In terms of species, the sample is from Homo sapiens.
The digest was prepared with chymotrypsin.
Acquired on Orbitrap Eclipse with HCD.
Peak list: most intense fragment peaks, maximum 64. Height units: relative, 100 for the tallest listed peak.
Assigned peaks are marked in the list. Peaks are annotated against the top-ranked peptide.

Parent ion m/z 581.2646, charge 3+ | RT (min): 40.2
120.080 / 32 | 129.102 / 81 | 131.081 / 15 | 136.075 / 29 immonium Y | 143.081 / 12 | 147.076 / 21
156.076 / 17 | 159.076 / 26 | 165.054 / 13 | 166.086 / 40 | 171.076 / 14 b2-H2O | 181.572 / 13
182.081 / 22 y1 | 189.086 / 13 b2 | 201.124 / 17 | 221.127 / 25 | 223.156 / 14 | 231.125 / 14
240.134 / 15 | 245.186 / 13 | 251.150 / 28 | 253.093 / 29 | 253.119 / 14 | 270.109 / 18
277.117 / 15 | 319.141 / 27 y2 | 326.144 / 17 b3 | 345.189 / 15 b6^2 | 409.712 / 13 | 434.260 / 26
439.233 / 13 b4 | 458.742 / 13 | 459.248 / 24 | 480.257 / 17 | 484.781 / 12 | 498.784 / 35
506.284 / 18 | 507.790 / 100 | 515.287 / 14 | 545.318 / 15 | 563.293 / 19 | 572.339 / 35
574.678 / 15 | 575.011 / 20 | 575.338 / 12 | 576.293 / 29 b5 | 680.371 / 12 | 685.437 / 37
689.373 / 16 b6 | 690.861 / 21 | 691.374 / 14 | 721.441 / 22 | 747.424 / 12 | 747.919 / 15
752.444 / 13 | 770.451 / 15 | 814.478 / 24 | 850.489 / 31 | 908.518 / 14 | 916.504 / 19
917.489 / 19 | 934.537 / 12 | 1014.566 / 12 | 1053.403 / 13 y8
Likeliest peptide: STHLHLAEDC(cam)MKHY (confidence 99%)
PTMs: carbamidomethylation on C10 | Molecular formula: C74H112N22O23S2 | Calculated mass: 1740.7712 Da | Precursor mass error: +0.4 ppm | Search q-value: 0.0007 | Species: Homo sapiens | Stretches of unproven order: S1-T2, A7-K12